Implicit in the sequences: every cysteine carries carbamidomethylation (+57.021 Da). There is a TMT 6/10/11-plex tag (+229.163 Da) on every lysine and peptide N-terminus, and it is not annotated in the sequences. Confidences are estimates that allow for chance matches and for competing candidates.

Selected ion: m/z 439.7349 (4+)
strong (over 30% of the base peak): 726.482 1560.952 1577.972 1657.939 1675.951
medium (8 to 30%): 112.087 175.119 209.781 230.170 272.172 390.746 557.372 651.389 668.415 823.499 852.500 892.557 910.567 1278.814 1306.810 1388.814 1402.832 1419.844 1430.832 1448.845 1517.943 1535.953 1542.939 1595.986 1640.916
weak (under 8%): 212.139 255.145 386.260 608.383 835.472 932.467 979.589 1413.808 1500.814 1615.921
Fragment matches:
112.09 R-NH3 immonium
175.12 y1
230.17 cleaved tag
255.15 y2-NH3
272.17 y2
668.42 b4-H3PO4
726.48 y4
892.56 y6-H3PO4
932.47 b6-H3PO4
Hits: {"RGRS[Phospho]PS[Phospho]PKPR": "90%"}
Modifications: phosphorylation on S4 and phosphorylation on S6
Molecular formula: C63[13C]8H126N22[15N]2O23P2
Calculated mass: 1754.9112 Da
Intensity explained: 18%
Bond coverage: 3 of 9
Species: Homo sapiens
Order taken from the database: R1-S6, P7-K8

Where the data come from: Organism: Homo sapiens. Experimental condition: strain: SPC2 induced pluripotent stem cell line; material: iPSC-derived alveolar epithelial type 2 cells; time: day 113 of differentiation; medium: CK+DCI medium, 3D Matrigel alveolospheres. The digestion used trypsin. The spectra were recorded on Q Exactive HF-X. The software merged each recognised isotope cluster into one peak at charge 1.